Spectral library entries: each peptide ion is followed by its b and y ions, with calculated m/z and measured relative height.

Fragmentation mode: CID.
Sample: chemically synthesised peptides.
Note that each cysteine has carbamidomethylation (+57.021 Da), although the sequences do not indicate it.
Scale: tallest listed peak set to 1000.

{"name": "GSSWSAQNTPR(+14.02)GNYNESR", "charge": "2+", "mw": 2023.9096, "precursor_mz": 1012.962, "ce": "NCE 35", "msms": [[391.1936, 30, "y_3+"], [418.1721, 10, "b_4+"], [505.2041, 90, "b_5+"], [553.7705, 30, "y_9++"], [593.7836, 50, "b_11++"], [604.2944, 100, "y_10++"], [661.3158, 20, "y_11++"], [668.2998, 310, "y_5+"], [679.3158, 10, "b_13++"], [704.2998, 70, "b_7+"], [725.3451, 50, "y_12++"], [760.8475, 120, "b_14++"], [782.3428, 260, "y_6+"], [804.3797, 50, "y_14++"], [818.3428, 80, "b_8+"], [839.3642, 910, "y_7+"], [882.3903, 10, "b_16++"], [897.4193, 90, "y_15++"], [919.3904, 160, "b_9+"], [925.9062, 50, "b_17++"], [940.9354, 190, "y_16++"], [984.4514, 260, "y_17++"], [1106.5337, 120, "y_9+"], [1186.5599, 270, "b_11+"], [1207.5814, 40, "y_10+"], [1243.5814, 100, "b_12+"], [1357.6244, 70, "b_13+"], [1520.7201, 80, "y_13+"], [1607.7521, 20, "y_14+"], [1634.7306, 90, "b_15+"], [1763.7732, 1000, "b_16+"], [1850.8052, 150, "b_17+"]]}

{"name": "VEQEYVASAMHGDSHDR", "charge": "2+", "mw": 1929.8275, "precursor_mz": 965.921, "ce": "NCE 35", "msms": [[290.1459, 20, "y_2+"], [357.1768, 30, "b_3+"], [427.2048, 30, "y_3+"], [486.2195, 60, "b_4+"], [514.2368, 500, "y_4+"], [556.7305, 10, "y_10++"], [592.2491, 40, "y_11++"], [629.2638, 80, "y_5+"], [641.7833, 30, "y_12++"], [649.2828, 130, "b_5+"], [686.2852, 480, "y_6+"], [723.3149, 160, "y_13++"], [748.3512, 90, "b_6+"], [787.8362, 100, "y_14++"], [819.3883, 90, "b_7+"], [823.3442, 610, "y_7+"], [851.8655, 350, "y_15++"], [878.8652, 30, "b_16++"], [906.4203, 30, "b_8+"], [916.3868, 80, "y_16++"], [954.3846, 380, "y_8+"], [977.4575, 40, "b_9+"], [1025.4218, 370, "y_9+"], [1108.4979, 80, "b_10+"], [1112.4537, 690, "y_10+"], [1183.4908, 1000, "y_11+"], [1245.5569, 270, "b_11+"], [1282.5593, 380, "y_12+"], [1302.5784, 60, "b_12+"], [1417.6052, 370, "b_13+"], [1445.6227, 160, "y_13+"], [1504.6373, 30, "b_14+"], [1574.6653, 50, "y_14+"], [1641.6962, 30, "b_15+"], [1756.7231, 210, "b_16+"]]}

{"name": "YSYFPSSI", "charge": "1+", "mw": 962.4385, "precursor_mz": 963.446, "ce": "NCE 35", "msms": [[403.2187, 1000, "y_4+"], [414.1660, 30, "b_3+"], [550.2871, 260, "y_5+"], [561.2344, 100, "b_4+"], [658.2871, 70, "b_5+"], [713.3505, 100, "y_6+"], [745.3192, 70, "b_6+"], [832.3512, 290, "b_7+"]]}

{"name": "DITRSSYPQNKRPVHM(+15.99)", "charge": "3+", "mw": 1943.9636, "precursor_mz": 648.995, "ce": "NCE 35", "msms": [[303.1122, 50, "y_2+"], [499.2333, 75, "y_4+"], [561.7955, 175, "y_9++"], [573.2991, 50, "b_5+"], [655.3344, 50, "y_5+"], [660.3311, 50, "b_6+"], [723.8760, 225, "b_12++"], [730.3592, 50, "y_12++"], [772.4024, 25, "b_13++"], [783.4294, 50, "y_6+"], [808.4097, 175, "y_13++"], [821.9366, 350, "b_14++"], [823.3945, 450, "b_7+"], [890.4661, 1000, "b_15++"], [897.4724, 75, "y_7+"], [1048.5059, 50, "b_9+"]]}

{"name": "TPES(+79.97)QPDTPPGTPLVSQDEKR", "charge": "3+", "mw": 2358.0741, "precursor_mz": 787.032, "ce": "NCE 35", "msms": [[303.2139, 60, "y_2+"], [328.1503, 60, "b_3+"], [338.1747, 20, "y_5++"], [381.6907, 60, "y_6++"], [431.2249, 50, "y_7++"], [432.2565, 80, "y_3+"], [487.7669, 30, "y_8++"], [495.1487, 40, "b_4+"], [536.2933, 460, "y_9++"], [547.2834, 80, "y_4+"], [586.8171, 80, "y_10++"], [615.3279, 50, "y_11++"], [623.2073, 180, "b_5+"], [663.8542, 170, "y_12++"], [675.3420, 50, "y_5+"], [712.3806, 630, "y_13++"], [762.3741, 660, "y_6+"], [820.4179, 190, "y_15++"], [835.2869, 110, "b_7+"], [861.4424, 190, "y_7+"], [868.9443, 1000, "y_16++"], [932.9736, 40, "y_17++"], [936.3347, 70, "b_8+"], [974.5266, 60, "y_8+"], [1016.4728, 100, "y_18++"], [1071.5793, 360, "y_9+"], [1080.9941, 20, "y_19++"], [1172.6270, 60, "y_10+"], [1187.4617, 20, "b_11+"], [1229.6484, 20, "y_11+"], [1288.5093, 30, "b_12+"], [1326.7012, 40, "y_12+"], [1423.7540, 10, "y_13+"]]}

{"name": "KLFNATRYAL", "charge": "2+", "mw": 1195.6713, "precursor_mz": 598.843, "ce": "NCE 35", "msms": [[203.1390, 10, "y_2+"], [242.1863, 50, "b_2+"], [366.2024, 40, "y_3+"], [389.2547, 50, "b_3+"], [416.2454, 50, "b_7++"], [478.2534, 20, "y_8++"], [497.7771, 160, "b_8++"], [503.2976, 40, "b_4+"], [522.3035, 60, "y_4+"], [533.2957, 1000, "b_9++"], [574.3348, 60, "b_5+"], [623.3511, 200, "y_5+"], [675.3824, 20, "b_6+"], [694.3882, 210, "y_6+"], [808.4312, 340, "y_7+"], [831.4835, 90, "b_7+"], [955.4996, 800, "y_8+"], [994.5469, 20, "b_8+"], [1065.5840, 420, "b_9+"], [1068.5836, 440, "y_9+"]]}

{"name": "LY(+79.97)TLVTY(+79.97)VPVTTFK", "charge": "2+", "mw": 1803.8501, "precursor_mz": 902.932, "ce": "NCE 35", "msms": [[294.1812, 20, "y_2+"], [357.1210, 100, "b_2+"], [395.2289, 20, "y_3+"], [458.1687, 90, "b_3+"], [496.2766, 130, "y_4+"], [568.2754, 20, "y_9++"], [571.2527, 160, "b_4+"], [595.3450, 10, "y_5+"], [670.3212, 260, "b_5+"], [674.3516, 20, "y_11++"], [692.3978, 420, "y_6+"], [724.8755, 30, "y_12++"], [771.3688, 60, "b_6+"], [791.4662, 220, "y_7+"], [846.3903, 140, "y_13++"], [1014.3985, 120, "b_7+"], [1034.4958, 210, "y_8+"], [1113.4669, 230, "b_8+"], [1135.5435, 1000, "y_9+"], [1234.6119, 280, "y_10+"], [1309.5881, 90, "b_10+"], [1347.6959, 60, "y_11+"], [1410.6357, 20, "b_11+"], [1448.7437, 60, "y_12+"], [1511.6835, 20, "b_12+"], [1658.7518, 20, "b_13+"]]}

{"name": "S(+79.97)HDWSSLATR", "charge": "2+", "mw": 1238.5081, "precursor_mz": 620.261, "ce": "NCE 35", "msms": [[175.1190, 10, "y_1+"], [276.1666, 80, "y_2+"], [305.0645, 150, "b_2+"], [317.6796, 10, "y_6++"], [347.2037, 160, "y_3+"], [390.6211, 10, "b_6++"], [410.7192, 20, "y_7++"], [420.0915, 140, "b_3+"], [447.1631, 20, "b_7++"], [460.2878, 90, "y_4+"], [468.2327, 70, "y_8++"], [533.2055, 40, "b_9++"], [536.7621, 90, "y_9++"], [547.3198, 270, "y_5+"], [606.1708, 150, "b_4+"], [634.3519, 390, "y_6+"], [693.2028, 60, "b_5+"], [780.2349, 20, "b_6+"], [820.4312, 1000, "y_7+"], [893.3189, 50, "b_7+"], [935.4581, 340, "y_8+"], [964.3560, 50, "b_8+"], [1065.4037, 40, "b_9+"]]}

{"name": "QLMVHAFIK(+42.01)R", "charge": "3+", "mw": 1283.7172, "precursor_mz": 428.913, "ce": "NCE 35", "msms": [[175.1190, 30, "y_1+"], [229.6579, 50, "y_3++"], [242.1499, 50, "b_2+"], [303.1921, 30, "y_4++"], [305.1625, 20, "b_5++"], [338.7107, 100, "y_5++"], [340.6811, 20, "b_6++"], [345.2245, 190, "y_2+"], [373.1904, 10, "b_3+"], [407.2401, 1000, "y_6++"], [414.2153, 30, "b_7++"], [456.7743, 750, "y_7++"], [458.3085, 350, "y_3+"], [470.7573, 10, "b_8++"], [522.2946, 840, "y_8++"], [578.8366, 60, "y_9++"], [605.3770, 130, "y_4+"], [609.3177, 10, "b_5+"], [676.4141, 90, "y_5+"]]}

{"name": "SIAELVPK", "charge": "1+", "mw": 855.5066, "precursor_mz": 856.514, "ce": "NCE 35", "msms": [[244.1656, 100, "y_2+"], [272.1605, 25, "b_3+"], [343.2340, 150, "y_3+"], [401.2031, 175, "b_4+"], [456.3181, 175, "y_4+"], [514.2871, 775, "b_5+"], [585.3607, 375, "y_5+"], [613.3555, 1000, "b_6+"], [656.3978, 75, "y_6+"], [769.4818, 50, "y_7+"]]}